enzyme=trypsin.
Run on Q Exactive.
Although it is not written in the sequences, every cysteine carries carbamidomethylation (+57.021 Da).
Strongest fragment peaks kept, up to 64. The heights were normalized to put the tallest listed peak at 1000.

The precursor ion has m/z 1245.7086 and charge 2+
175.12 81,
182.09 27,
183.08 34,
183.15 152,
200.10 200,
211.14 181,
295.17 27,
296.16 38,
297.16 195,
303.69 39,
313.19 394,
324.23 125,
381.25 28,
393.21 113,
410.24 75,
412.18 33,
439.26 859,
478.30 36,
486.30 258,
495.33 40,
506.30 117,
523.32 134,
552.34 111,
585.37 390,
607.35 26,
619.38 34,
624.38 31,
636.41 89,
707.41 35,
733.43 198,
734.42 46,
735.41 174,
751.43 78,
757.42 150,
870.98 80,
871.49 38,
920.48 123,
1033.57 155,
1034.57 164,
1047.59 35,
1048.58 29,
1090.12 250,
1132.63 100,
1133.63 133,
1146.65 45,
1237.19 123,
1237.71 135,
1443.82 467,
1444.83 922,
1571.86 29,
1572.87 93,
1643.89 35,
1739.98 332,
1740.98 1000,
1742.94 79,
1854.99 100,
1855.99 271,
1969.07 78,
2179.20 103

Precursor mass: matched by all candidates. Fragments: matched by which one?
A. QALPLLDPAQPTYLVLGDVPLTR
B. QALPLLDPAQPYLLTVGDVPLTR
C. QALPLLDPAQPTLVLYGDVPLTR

Choice C, QALPLLDPAQPTLVLYGDVPLTR.

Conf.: 0.99
Identified fragments:
y1 175.12
b2-H2O 182.09
b2-NH3 183.08
internal LP-CO 183.15
b2 200.10
internal LP 211.14
b3-H2O 295.17
b3-NH3 296.16
internal PAQ 297.16
b3 313.19
internal LPL 324.23
b4-NH3 393.21
b4 410.24
internal DPAQ 412.18
internal PLLD 439.26
y4 486.30
a5 495.33
b5-NH3 506.30
b5 523.32
y5 585.37
internal PLLDPA 607.35
b6-NH3 619.38
b6 636.41
b7-H2O 733.43
b7-NH3 734.42
b7 751.43
y7 757.42
y8 920.48
y9 1033.57
y9 iso1 1034.57
b10 1047.59
y10 1132.63
y10 iso1 1133.63
precursor-NH3(2+) 1237.19
y13 1443.82
y14 1571.86
y16 1739.98
y17 1854.99